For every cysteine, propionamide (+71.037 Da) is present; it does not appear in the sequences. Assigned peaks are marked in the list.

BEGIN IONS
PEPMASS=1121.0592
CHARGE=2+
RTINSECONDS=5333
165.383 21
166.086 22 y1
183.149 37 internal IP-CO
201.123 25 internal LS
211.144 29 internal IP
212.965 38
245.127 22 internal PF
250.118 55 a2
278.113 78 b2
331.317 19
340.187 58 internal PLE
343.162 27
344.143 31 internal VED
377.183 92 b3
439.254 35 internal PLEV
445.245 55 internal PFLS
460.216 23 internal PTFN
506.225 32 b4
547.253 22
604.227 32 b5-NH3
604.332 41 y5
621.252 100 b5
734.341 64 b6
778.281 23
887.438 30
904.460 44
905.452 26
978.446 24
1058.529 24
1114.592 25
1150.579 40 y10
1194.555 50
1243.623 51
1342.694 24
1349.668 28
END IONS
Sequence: NYVEDIPFLSPTFNPLEVF
Posterior probability: 0.99
Runners-up: nothing close
Molecular formula: C108H153N21O31
Calculated mass: 2240.1041 Da
Matched intensity: 65%
Protein match: Lysophosphatidic acid phosphatase type 6 (ACP6, A6H757)
Residues: 143-161
Taxon: Bos taurus
Observed mass: 2240.104 Da

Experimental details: Sample from Bos taurus. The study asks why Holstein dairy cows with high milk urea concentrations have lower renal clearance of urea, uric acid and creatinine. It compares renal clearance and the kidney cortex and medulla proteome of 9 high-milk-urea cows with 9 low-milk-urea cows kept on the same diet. Kidney cortex and medulla powder was lysed, separated by SDS-PAGE, and each lane cut into 10 slices for in-gel trypsin digestion. Peptides were run on EASY-nLC 1200 C18 nanoLC with a Q Exactive HF Orbitrap; slice data merged per animal. Experimental condition: strain: German Holstein; material: kidney cortex and medulla; medium: total mixed ration, 15% crude protein. Digestion enzyme: trypsin. The peptides were measured on Q Exactive HF.